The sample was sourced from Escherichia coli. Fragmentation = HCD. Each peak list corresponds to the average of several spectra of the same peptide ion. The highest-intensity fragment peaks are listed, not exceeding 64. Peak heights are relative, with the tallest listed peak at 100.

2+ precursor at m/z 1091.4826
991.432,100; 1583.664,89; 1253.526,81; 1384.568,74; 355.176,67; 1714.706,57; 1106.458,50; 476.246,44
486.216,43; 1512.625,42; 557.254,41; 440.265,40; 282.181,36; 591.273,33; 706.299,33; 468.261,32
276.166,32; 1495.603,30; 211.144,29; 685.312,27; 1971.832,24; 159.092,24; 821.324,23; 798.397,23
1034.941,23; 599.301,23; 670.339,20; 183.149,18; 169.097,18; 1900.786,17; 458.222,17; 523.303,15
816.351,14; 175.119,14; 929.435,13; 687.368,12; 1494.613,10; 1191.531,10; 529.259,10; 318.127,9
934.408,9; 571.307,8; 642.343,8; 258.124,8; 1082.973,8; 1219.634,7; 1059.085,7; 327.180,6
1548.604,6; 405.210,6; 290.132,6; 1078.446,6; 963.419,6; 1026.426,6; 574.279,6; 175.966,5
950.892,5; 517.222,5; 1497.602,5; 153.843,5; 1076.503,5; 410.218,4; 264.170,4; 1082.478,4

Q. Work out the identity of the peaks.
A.
y1: 175.12
y2: 276.17
y3: 405.21
y4: 476.25
y5: 591.27
y6: 706.30
y7: 821.32
y8: 934.41
y9: 991.43
y10: 1106.46
y11: 1253.53
y12: 1384.57
y13: 1512.63
y14: 1583.66
y15: 1714.71
y16: 1900.79
y16 2+: 950.89
y17: 1971.83
y18 2+: 1034.94
b2: 211.14
b3: 282.18
b4: 468.26
b5: 599.30
b6: 670.34
b7: 798.40
b8: 929.44
b9: 1076.50
b10: 1191.53
y13-H2O: 1494.61
y13-NH3: 1495.60
y18-NH3 2+: 1026.43
b3-H2O: 264.17
a2: 183.15
a4: 440.27
a5: 571.31
a6: 642.34
precursor-H2O 2+: 1082.48
precursor-NH3 2+: 1082.97
internal PA: 169.10
internal AW: 258.12
internal WM-CO: 290.13
internal WM: 318.13
internal PAW: 355.18
internal PAWM: 486.22
internal WMAQ: 517.22
internal PAWMA: 557.25
internal PAWMAQ: 685.31
imm(W): 159.09

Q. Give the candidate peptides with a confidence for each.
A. IPAWMAQMFDGLDDDAETR
Match confidence: near certain, 99%

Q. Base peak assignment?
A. That peak, m/z 991.432, is y9: the last 9 residues (GLDDDAETR), charge 1+.

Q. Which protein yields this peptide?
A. 5,10-methylenetetrahydrofolate reductase (metF, P0AEZ1), residues 231 to 249.

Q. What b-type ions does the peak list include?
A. b2, b3, b4, b5, b6, b7, b8, b9 and b10.

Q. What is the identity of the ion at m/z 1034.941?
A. The signal at m/z 1034.941 corresponds to y18 2+, namely the last 18 residues (PAWMAQMFDGLDDDAETR), charge 2+.